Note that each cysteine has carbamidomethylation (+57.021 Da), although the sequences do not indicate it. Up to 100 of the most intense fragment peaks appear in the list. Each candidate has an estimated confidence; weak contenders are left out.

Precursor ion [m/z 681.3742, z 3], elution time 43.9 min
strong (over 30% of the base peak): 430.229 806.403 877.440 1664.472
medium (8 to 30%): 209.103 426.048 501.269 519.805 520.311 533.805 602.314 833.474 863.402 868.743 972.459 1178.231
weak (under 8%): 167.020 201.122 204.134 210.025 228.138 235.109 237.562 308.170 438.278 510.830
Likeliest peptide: AHVTKPVVAYVAGFTAPEGK
Confidence: highly likely, 90%
Mass error: +0.5 ppm | Cleavages seen: 9 of 19 | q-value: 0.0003 | Species: Clavibacter nebraskensis | Measured neutral mass: 2041.101 Da | Residues the ladder does not order: A1-H2, T4-Y10, G13-F14, P17-E18, G19-K20
Identified fragments:
201.12 → int(VT)
204.13 → y2
209.10 → b2
235.11 → int(AY)
308.17 → b3
430.23 → y4
501.27 → y5
533.81 → b10 2+
602.31 → y6
806.40 → y8
877.44 → y9

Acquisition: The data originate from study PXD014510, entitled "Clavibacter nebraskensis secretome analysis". The specimen is from Clavibacter nebraskensis NCPPB 2581. Recorded for this sample: material: bacterial secretome; strain: DOAB232 (weakly aggressive); medium: tomato xylem sap (non-host). The protease here was trypsin. Mass spectrometer: Q Exactive.